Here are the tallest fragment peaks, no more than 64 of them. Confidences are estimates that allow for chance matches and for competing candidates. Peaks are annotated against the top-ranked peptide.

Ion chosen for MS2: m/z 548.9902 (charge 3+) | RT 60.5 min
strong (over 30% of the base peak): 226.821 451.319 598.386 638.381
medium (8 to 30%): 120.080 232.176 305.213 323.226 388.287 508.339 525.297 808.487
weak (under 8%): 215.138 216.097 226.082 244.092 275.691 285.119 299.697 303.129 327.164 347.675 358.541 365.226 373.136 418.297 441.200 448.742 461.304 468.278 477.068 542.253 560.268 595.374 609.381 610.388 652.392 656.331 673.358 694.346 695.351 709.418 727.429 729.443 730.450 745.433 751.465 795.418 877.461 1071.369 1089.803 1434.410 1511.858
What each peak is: 451.319 -> y(1) +K[TMTpro]; 508.339 -> y(2) +G; 595.374 -> y(3) +S; 652.392 -> y(4) +G; 468.278 -> b(1) +[TMTpro]-Y; 525.297 -> b(2) +G; 638.381 -> b(3) +L; 751.465 -> b(4) +I; 808.487 -> b(5) +G; 877.461 -> y(7)-NH3; 610.388 -> a(3); 305.213 -> whole tag
Call: [TMTpro]-YGLIGANGSGK[TMTpro] (confident)
Molecular formula: C61[13C]14H123N15[15N]4O21
Monoisotopic mass: 1643.9492 Da
Error: -0.3 ppm
Matched intensity: 46%
Cleavages seen: 9 of 10
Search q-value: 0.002
Precursor neutral mass: 1643.949 Da

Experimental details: Protease used: trypsin. Instrument | Orbitrap Fusion Lumos.